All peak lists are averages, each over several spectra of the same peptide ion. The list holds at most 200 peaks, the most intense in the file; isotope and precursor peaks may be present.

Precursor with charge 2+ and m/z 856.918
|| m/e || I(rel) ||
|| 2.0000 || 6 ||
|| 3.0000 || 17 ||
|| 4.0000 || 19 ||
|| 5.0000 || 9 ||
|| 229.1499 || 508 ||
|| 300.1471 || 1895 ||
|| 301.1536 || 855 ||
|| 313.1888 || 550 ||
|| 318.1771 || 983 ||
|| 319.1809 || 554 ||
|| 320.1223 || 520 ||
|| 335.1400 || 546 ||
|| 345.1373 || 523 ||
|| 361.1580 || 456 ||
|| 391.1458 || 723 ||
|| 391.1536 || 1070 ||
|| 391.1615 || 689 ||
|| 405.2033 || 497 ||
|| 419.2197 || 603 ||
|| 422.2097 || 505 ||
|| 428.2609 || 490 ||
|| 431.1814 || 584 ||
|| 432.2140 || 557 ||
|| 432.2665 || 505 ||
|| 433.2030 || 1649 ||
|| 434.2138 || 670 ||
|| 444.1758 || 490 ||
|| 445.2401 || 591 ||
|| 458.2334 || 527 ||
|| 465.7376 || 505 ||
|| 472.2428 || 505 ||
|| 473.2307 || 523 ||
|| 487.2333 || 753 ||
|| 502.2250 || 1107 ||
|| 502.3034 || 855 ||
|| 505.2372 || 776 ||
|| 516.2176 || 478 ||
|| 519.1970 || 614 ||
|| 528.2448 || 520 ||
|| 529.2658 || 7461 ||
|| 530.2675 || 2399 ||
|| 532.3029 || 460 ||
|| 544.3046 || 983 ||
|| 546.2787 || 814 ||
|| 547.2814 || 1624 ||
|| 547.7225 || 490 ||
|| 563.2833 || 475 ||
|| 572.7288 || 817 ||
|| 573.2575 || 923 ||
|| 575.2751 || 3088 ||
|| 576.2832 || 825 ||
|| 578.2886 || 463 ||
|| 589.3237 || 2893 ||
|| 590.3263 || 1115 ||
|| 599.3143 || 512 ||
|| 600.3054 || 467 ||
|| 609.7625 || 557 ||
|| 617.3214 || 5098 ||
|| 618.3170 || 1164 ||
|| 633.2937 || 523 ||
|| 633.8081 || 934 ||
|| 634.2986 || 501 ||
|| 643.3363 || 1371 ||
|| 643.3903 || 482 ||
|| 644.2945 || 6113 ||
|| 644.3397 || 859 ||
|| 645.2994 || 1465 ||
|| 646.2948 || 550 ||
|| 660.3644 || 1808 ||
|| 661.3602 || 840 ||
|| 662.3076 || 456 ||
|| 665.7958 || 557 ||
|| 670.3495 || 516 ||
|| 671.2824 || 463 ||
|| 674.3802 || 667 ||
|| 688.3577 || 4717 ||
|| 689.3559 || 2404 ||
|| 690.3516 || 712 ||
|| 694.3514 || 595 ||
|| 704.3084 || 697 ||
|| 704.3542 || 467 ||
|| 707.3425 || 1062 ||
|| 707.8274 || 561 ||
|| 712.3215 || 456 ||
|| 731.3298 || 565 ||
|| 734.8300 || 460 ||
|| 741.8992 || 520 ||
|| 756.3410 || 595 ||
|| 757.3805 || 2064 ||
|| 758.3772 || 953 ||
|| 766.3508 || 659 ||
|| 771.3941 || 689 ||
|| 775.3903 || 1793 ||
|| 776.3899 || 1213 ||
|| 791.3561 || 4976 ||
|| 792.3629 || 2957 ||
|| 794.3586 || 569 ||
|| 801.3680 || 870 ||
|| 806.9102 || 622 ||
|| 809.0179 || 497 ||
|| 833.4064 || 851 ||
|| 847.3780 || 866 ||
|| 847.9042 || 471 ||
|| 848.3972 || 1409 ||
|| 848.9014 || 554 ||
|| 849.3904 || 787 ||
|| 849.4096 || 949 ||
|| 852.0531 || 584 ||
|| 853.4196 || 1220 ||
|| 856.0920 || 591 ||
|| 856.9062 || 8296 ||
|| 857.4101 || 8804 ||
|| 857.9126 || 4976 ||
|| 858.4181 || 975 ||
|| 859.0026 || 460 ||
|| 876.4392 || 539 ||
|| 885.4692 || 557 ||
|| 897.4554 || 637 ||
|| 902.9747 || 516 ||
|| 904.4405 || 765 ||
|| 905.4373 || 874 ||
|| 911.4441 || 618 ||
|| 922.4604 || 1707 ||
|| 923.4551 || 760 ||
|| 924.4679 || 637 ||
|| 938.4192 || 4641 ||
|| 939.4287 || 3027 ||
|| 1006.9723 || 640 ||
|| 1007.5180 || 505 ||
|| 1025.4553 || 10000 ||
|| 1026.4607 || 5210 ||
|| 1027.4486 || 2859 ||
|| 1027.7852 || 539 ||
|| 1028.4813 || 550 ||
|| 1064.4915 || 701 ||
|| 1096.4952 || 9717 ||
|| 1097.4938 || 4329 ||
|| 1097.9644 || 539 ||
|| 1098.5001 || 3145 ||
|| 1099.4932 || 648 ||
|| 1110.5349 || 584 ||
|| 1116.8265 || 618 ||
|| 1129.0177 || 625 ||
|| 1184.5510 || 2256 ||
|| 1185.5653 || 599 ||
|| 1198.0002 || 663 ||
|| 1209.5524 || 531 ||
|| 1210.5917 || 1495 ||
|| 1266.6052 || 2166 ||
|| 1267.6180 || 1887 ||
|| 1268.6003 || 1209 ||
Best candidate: IADFGLASFFDPEQR (confident)
Chemical formula: C79H113N19O24
Calculated mass: 1711.8206 Da
Share of listed intensity explained: 73%
Order taken from the database: I1-D3, E13-R15
Matched peaks: y8 at 1025.46; y9 at 1096.50; prec 2+ isotope at 857.41; prec 2+ at 856.91; y4 at 529.27; y5 at 644.29; y8 isotope at 1026.46; b6 at 617.32; y6 at 791.36; prec 2+ 2nd isotope at 857.91; b7 at 688.36; y7 at 938.42; y9 isotope at 1097.49; y9 2nd isotope at 1098.50; y7 isotope at 939.43; y6 isotope at 792.36; a6 at 589.32; y8 2nd isotope at 1027.45; b7 isotope at 689.36; y4 isotope at 530.27; b11 at 1184.55; y11 at 1266.61; b8-H2O at 757.38; b3 at 300.15; y11 isotope at 1267.62; a7 at 660.36; b8 at 775.39; b9 at 922.46; int(DFGL) at 433.20; y5 isotope at 645.30; prec-NH3 2+ at 848.40; b8 isotope at 776.39; y11 2nd isotope at 1268.60; b6 isotope at 618.32; a6 isotope at 590.33; int(ADFG) at 391.15; y12 2+ at 707.34; int(FGL) at 318.18; prec 2+ 3rd isotope at 858.42; b8-H2O isotope at 758.38; prec-NH3 2+ 2nd isotope at 849.41; y11 2+ at 633.81; b9-H2O isotope at 905.44; b3 isotope at 301.15; a7 isotope at 661.36; prec-NH3 2+ 2nd isotope at 849.39; b9-H2O at 904.44; b9 isotope at 923.46; b7 2nd isotope at 690.35; int(DFGL) isotope at 434.21; y9 3rd isotope at 1099.49; b9 2nd isotope at 924.47; int(LASF) at 419.22; b11 isotope at 1185.57; y13-NH3 2+ at 756.34; y3 at 432.21; prec-NH3 2+ isotope at 848.90; y5 2nd isotope at 646.29; y10 at 1209.55; int(DFG) at 320.12; b7-H2O at 670.35; b6-H2O at 599.31; prec-H2O 2+ at 847.90

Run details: Species sampled: Zea mays. MS2 fragmentation method: CID.